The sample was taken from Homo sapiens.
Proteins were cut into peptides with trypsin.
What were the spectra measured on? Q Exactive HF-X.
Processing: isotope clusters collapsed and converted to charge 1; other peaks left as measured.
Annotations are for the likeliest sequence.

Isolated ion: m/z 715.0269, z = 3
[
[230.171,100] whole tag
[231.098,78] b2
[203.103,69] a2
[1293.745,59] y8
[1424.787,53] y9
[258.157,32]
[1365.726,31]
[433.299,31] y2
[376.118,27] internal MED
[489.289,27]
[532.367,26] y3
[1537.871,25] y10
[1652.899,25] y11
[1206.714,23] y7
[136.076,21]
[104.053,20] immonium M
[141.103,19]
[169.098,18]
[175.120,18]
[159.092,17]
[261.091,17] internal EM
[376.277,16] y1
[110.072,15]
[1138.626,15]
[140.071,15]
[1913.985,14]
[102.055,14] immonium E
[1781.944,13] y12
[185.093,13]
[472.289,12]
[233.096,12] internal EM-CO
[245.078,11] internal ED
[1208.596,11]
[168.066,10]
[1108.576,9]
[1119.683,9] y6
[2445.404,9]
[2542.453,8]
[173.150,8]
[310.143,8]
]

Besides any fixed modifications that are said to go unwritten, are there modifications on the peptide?
Yes. To be listed: a TMT 6/10/11-plex tag on K10 and a TMT 6/10/11-plex tag on K15.

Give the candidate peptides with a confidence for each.
TEMEDLMSSK(tmt)DDVGK(tmt)
Match confidence: 99%
Other possibilities: none close

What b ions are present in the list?
b2.

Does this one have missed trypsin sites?
Count: 1. Location: after K10.

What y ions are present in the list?
y1, y2, y3, y6, y7, y8, y9, y10, y11 and y12.